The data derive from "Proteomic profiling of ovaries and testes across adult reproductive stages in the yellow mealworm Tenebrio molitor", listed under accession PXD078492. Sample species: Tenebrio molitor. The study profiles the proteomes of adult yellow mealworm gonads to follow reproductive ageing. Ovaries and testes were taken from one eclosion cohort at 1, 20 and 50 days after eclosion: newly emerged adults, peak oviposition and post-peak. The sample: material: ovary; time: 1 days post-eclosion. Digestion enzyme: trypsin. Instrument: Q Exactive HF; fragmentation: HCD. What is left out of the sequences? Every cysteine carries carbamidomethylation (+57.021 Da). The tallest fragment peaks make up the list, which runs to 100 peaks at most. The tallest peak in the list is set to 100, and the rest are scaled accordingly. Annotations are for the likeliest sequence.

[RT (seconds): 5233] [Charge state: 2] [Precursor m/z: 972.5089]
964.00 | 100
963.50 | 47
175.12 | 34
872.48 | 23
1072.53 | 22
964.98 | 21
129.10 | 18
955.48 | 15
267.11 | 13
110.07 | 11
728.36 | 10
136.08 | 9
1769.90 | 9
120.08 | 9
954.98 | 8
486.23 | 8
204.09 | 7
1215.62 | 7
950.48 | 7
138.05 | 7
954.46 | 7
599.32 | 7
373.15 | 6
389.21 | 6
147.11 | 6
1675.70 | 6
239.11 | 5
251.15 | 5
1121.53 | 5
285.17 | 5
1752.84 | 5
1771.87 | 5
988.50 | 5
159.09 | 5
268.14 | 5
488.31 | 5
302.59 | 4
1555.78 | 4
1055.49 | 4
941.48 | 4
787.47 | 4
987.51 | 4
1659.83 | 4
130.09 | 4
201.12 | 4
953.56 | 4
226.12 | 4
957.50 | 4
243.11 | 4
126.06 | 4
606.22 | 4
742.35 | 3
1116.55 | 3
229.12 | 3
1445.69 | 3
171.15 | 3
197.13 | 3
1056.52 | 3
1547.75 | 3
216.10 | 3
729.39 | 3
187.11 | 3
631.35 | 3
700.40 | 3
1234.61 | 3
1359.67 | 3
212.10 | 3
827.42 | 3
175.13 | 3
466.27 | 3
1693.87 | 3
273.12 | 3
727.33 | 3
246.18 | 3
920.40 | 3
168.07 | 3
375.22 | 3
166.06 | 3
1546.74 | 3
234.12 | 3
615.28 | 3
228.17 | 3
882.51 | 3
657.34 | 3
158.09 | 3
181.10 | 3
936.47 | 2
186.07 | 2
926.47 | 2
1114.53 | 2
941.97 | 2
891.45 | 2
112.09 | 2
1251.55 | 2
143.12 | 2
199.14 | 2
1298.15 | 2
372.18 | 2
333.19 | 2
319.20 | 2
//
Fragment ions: [(175.12, "y1+"), (389.21, "y3+"), (631.35, "y5+"), (872.48, "y7+"), (987.51, "y8+"), (1116.55, "y9+"), (1215.62, "y10+"), (1445.69, "y12+"), (1546.74, "y13+"), (1659.83, "y14+"), (285.17, "b2+"), (729.39, "b6+"), (957.50, "b8+"), (1072.53, "b9+"), (657.34, "b11++"), (1555.78, "b13+"), (1769.90, "b15+"), (158.09, "y1-NH3+"), (273.12, "y2-NH3+"), (372.18, "y3-NH3+"), (599.32, "y10-H2O++"), (268.14, "b2-NH3+"), (1055.49, "b9-NH3+"), (1752.84, "b15-NH3+"), (963.50, "prec-H2O++"), (964.00, "prec-NH3++"), (201.12, "internal EV-CO"), (229.12, "internal EV"), (112.09, "R-NH3 immonium"), (1547.75, "y13+ M+1")]
Proposed sequence: QRLTTEVEDLQIEVDR (confidence 99%)
PTMs: none
Elemental formula: C81H138N24O31
Mass error: +3.7 ppm
Explained intensity: 49%
Taxon: Tenebrio molitor
Observed mass: 1943.003 Da
Order not shown by the fragments: Q1-R2, T5-E6, L10-Q11, I12-E13, V14-D15